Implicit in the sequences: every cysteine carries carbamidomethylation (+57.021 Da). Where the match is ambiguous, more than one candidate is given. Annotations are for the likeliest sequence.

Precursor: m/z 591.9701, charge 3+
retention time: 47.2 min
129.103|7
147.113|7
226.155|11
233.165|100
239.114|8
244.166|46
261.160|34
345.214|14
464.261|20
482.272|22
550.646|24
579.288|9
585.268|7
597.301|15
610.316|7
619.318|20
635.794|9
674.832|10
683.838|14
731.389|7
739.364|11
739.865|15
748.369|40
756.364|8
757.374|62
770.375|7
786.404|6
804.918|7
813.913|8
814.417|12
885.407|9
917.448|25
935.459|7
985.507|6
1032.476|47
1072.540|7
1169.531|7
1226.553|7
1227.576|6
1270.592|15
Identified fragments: y1 +K = 147.11; y2 +P = 244.17; y3 +T = 345.21; y4 +H = 482.27; y5 +N(+0.98) = 597.30; y11++ = 619.32; y12++ +E = 683.84; y13++ +F = 757.37; y14++ +L = 813.91; b2 +FL = 261.16; y1-H2O = 129.10; y2-H2O = 226.16; y4-H2O = 464.26; y5-H2O = 579.29; y11-H2O++ = 610.32; y12-H2O++ = 674.83; y13-H2O++ = 748.37; y14-H2O++ = 804.92; a2 = 233.17; HT internal = 239.11; y14++ iso1 = 814.42
Possible sequences:
- FLFEGQRIADN(+0.98)HTPK, good, 95%
Modified residues: deamidation on N11; Elemental formula: C80H120N22O24; Precursor mass error: +2.2 ppm; Cleavages seen: 9 of 14; Protein: Small ubiquitin-related modifier 1 (SUMO1, P63165); Organism: Homo sapiens; Order taken from the database: G5-D10

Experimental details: Organism: Homo sapiens. Recorded for this sample: strain: U2OS; treatment: untreated; time: 0 h; extract: His10-SUMO-2 conjugate purification (denaturing). The sample was digested using trypsin. Dissociation method: HCD.